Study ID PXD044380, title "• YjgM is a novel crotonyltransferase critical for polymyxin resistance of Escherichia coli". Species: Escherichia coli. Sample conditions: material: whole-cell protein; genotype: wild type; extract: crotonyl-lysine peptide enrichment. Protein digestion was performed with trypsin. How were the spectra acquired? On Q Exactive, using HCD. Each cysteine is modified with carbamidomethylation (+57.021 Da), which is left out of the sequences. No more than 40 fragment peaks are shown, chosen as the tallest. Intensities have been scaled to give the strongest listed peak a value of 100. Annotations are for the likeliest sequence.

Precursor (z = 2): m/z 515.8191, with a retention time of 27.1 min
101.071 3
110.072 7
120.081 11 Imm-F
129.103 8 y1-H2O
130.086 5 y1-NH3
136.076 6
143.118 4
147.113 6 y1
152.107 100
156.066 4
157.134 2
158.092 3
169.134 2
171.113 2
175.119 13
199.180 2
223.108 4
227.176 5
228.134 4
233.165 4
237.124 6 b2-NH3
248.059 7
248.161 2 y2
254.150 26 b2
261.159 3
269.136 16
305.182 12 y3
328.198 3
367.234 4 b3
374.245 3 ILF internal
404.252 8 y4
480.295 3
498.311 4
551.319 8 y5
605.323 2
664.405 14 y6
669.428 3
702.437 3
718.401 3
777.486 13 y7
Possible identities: {"GK(cr)ILFVGTK": "very strong, 99%"}
Modified residues: crotonylation on K2
Intensity explained: 37%
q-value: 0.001
Protein's organism: Escherichia coli
Observed mass: 1029.624 Da